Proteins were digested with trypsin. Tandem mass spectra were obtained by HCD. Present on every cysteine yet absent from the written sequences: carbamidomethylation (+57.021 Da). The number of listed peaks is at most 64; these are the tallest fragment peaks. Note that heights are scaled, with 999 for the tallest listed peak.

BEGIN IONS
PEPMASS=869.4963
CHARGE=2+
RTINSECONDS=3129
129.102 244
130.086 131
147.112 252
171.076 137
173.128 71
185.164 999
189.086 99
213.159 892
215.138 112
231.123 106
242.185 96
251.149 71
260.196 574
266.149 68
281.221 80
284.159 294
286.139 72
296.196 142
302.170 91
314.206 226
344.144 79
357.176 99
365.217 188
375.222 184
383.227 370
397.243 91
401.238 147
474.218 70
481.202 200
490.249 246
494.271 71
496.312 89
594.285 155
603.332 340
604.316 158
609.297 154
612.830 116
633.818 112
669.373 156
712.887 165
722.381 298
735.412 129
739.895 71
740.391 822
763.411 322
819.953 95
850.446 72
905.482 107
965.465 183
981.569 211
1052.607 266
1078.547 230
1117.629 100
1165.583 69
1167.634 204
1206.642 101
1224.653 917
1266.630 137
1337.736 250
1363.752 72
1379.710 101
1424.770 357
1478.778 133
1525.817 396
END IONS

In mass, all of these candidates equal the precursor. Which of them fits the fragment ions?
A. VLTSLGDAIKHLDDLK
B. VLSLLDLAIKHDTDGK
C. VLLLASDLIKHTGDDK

VLTSLGDAIKHLDDLK, choice A.

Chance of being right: 99%
Peak identities:
* 185.164 = a2
* 1224.653 = y11
* 213.159 = b2
* 740.391 = y6
* 260.196 = y2
* 1525.817 = y14
* 383.227 = b4-H2O
* 1424.770 = y13
* 603.332 = y5
* 763.411 = y14^2
* 722.381 = y6-H2O
* 284.159 = LTS-H2O internal
* 1052.607 = y9
* 147.112 = y1
* 1337.736 = y12
* 490.249 = y4
* 129.102 = y1-H2O
* 314.206 = b3
* 981.569 = y8
* 1167.634 = y10
* 481.202 = HLDD internal
* 375.222 = y3
* 712.887 = y13^2
* 604.316 = y11-NH3^2
* 669.373 = y12^2
* 401.238 = b4
* 296.196 = b3-H2O
* 171.076 = TS-H2O internal
* 1478.778 = b14
* 130.086 = y1-NH3
* 612.830 = y11^2
* 215.138 = LT internal
* 1206.642 = y11-H2O
* 1117.629 = b11-H2O
* 189.086 = TS internal
* 357.176 = LGDA internal
* 242.185 = y2-H2O
* 819.953 = y15^2
* 302.170 = LTS internal
* 496.312 = b5-H2O
* 344.144 = LDD internal
* 1363.752 = b13
* 286.139 = LGD internal
* 494.271 = KHLD internal
* 739.895 = b14^2
* 251.149 = HL internal